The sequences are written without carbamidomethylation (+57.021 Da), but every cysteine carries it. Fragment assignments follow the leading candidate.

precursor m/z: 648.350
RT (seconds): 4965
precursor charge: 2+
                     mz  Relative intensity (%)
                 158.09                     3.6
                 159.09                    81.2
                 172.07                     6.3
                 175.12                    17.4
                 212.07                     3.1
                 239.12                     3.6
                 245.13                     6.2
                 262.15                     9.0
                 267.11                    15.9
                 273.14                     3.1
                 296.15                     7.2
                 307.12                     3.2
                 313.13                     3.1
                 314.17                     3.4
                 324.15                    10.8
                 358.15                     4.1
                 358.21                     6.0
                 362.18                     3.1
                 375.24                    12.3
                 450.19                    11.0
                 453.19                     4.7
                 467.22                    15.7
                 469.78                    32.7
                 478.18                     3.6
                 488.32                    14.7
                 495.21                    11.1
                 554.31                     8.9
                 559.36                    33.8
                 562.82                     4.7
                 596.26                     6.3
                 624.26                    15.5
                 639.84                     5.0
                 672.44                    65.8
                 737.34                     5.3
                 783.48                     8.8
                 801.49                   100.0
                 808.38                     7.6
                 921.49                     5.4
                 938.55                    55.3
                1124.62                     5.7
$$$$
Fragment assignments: 175.12 (y1), 262.15 (y2), 375.24 (y3), 488.32 (y4), 559.36 (y5), 672.44 (y6), 801.49 (y7), 938.55 (y8), 469.78 (y8(2+)), 1124.62 (y9), 562.82 (y9(2+)), 172.07 (b2), 358.15 (b3), 495.21 (b4), 624.26 (b5), 737.34 (b6), 808.38 (b7), 158.09 (y1-17), 245.13 (y2-17), 358.21 (y3-17), 783.48 (y7-18), 554.31 (y9-17(2+)), 478.18 (b4-17), 467.22 (a4), 596.26 (a5), 639.84 (precursor-17(2+)), 239.12 (int. HE-28), 267.11 (int. HE), 296.15 (int. WH-28), 314.17 (int. ELA), 324.15 (int. WH), 453.19 (int. WHE), 159.09 (imm. W)
Top hit: GNWHELAILSR
P(correct): 0.99
Modifications: none
Molecular formula: C58H90N18O16
Intensity explained: 95%
Bond coverage: 9 of 10
Precursor neutral mass: 1294.685 Da
Order not fixed by the main ion series: G1-N2

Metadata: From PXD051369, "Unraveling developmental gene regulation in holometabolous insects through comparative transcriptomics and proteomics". The analysed material came from Bombyx mori. Recorded for this sample: material: whole animal; time: egg, freshly laid (white); stage: egg. The proteins had been digested by trypsin. Mass spectrometer Orbitrap Exploris 480, fragmentation HCD.